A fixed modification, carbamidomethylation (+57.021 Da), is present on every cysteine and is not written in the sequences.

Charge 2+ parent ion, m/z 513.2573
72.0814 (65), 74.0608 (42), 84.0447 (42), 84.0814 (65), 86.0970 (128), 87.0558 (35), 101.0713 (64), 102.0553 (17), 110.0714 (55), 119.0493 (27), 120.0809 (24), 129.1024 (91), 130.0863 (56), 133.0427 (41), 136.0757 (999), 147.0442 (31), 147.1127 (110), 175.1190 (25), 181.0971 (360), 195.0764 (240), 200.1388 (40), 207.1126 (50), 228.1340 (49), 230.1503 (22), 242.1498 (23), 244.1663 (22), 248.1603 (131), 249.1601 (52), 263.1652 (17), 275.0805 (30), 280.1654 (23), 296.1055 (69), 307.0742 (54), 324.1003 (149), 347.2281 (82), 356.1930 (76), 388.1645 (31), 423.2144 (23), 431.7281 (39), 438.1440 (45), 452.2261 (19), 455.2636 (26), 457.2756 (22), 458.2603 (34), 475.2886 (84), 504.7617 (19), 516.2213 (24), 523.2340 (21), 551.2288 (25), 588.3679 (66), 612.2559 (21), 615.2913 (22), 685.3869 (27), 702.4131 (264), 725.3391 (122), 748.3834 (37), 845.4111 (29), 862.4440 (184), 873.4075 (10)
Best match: YCNIQVTK
Est. probability: 0.99
Modifications: only the fixed ones
Formula: C44H72N12O14S
Theoretical neutral mass: 1024.5012 Da
Intensity explained: 73%
Cleavages seen: 7 of 7
Organism: Homo sapiens
Neutral mass: 1024.500 Da
Order not fixed by the main ion series: none
Marked peaks:
y1+: 147.11
y2+: 248.16
y3+: 347.23
y4+: 475.29
y5+: 588.37
y6+: 702.41
y7+: 862.44
y7++: 431.73
b2+: 324.10
b3+: 438.14
b4+: 551.23
y1-H2O+: 129.10
y1-NH3+: 130.09
y2-H2O+: 230.15
y4-H2O+: 457.28
y4-NH3+: 458.26
y6-NH3+: 685.39
y7-NH3+: 845.41
y7-NH3++: 423.21
a2+: 296.11
a4+: 523.23
int NI-CO: 200.14
int NI: 228.13
int IQ: 242.15
int CN: 275.08
int NIQ: 356.19
int CNI: 388.16
int NIQV: 455.26
int CNIQ: 516.22
imm V: 72.08
imm T: 74.06
imm Q-NH3: 84.04
imm K-NH3: 84.08
imm L/I: 86.10
imm N: 87.06
imm Q: 101.07
imm C(cam): 133.04
imm Y: 136.08

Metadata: The sample originates from Homo sapiens. Sample conditions: run type: fraction series; strain: Hep3B; material: cells; health: hepatocellular carcinoma; method: Q Exactive, data-dependent LC-MS/MS; fraction: fraction 23. The technique used to fragment the peptides was HCD.